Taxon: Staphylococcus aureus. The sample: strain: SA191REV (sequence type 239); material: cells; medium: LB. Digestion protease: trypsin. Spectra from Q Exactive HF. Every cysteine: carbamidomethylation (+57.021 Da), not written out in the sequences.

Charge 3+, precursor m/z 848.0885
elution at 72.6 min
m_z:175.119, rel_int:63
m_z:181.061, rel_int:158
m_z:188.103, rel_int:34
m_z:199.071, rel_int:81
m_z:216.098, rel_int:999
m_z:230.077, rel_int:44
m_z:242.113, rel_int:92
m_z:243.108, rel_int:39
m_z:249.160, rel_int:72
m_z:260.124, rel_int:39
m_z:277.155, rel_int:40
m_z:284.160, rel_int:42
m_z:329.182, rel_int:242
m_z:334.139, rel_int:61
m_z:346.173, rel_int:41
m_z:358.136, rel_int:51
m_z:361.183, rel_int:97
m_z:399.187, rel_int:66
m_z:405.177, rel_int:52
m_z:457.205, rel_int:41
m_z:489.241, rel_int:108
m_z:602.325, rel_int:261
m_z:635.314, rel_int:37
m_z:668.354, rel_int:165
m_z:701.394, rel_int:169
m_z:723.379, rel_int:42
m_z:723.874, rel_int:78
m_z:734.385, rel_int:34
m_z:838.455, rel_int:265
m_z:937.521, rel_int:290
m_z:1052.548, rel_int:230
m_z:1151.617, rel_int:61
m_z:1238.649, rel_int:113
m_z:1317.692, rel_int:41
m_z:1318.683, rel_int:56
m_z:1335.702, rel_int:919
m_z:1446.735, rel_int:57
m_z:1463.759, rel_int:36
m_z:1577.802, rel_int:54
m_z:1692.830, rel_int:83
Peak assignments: 175.119 -> y1; 361.183 -> y3; 489.241 -> y4; 602.325 -> y5; 701.394 -> y6; 838.455 -> y7; 937.521 -> y8; 1052.548 -> y9; 1151.617 -> y10; 1238.649 -> y11; 1335.702 -> y12; 668.354 -> y12^2; 1463.759 -> y13; 1577.802 -> y14; 1692.830 -> y15; 216.098 -> b2; 329.182 -> b3; 1317.692 -> y12-18; 1318.683 -> y12-17; 1446.735 -> y13-17; 723.379 -> y13-18^2; 723.874 -> y13-17^2; 199.071 -> b2-17; 188.103 -> a2; 230.077 -> DN internal; 242.113 -> STA-18 internal; 243.108 -> NQ internal; 249.160 -> IY-28 internal; 260.124 -> STA internal; 277.155 -> IY internal; 284.160 -> PSV internal; 358.136 -> DNQ internal; 399.187 -> PSVD internal; 457.205 -> VDNQ internal; 635.314 -> PSVDVH internal
Interpretation: SQIYSTAVDNQPSVDVHVLQGER
How sure: firm, 99%
Theoretical neutral mass: 2541.2459 Da | Precursor mass error: -0.9 ppm | Intensity explained: 94% | Backbone bonds with an ion: 16 of 22 | Measured neutral mass: 2541.244 Da | Residues the ladder does not order: S1-Q2, Y4-V8, G21-E22